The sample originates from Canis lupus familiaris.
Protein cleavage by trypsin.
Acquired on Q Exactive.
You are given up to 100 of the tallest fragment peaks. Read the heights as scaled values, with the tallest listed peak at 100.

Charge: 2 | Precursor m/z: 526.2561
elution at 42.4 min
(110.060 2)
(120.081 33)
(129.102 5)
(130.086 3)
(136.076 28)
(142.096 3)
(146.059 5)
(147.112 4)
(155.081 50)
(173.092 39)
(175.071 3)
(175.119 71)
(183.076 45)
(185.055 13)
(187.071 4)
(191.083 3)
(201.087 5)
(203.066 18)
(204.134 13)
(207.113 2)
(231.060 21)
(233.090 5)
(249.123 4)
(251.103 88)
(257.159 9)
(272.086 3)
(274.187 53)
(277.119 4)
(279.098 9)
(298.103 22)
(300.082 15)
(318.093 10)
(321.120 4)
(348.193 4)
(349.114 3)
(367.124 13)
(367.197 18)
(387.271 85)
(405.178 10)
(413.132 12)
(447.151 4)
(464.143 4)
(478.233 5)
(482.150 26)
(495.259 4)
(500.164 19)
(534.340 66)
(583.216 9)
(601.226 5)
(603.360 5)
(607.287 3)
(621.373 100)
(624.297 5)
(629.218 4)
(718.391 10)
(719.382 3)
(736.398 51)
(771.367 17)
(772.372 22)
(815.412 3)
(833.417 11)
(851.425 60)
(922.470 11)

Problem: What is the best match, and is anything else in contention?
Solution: EADDSFLVR
Match confidence: 99%

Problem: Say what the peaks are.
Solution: y5 at 621.373, y3 at 387.271, y1 at 175.119, y4 at 534.340, y7 at 851.425, y2 at 274.187, y6 at 736.398, b2-18 at 183.076, a2 at 173.092, imm. F at 120.081, b3-18 at 298.103, int DD at 231.060, b5-18 at 500.164, int DS at 203.066, int DDS-18 at 300.082, int DS-18 at 185.055, b4-18 at 413.132, y8 at 922.470, y7-18 at 833.417, int DDS at 318.093, y6-18 at 718.391, y2-17 at 257.159, b2 at 201.087, y5-18 at 603.360, int SFL at 348.193, int AD at 187.071, int DS-28 at 175.071
Likely co-fragmented peptide: DYFEQYGK/2 at m/z 525.23, with y1 at 147.112, y2 at 204.134, b2 at 279.098, y3 at 367.197, y4 at 495.259, y5 at 624.297, y6 at 771.367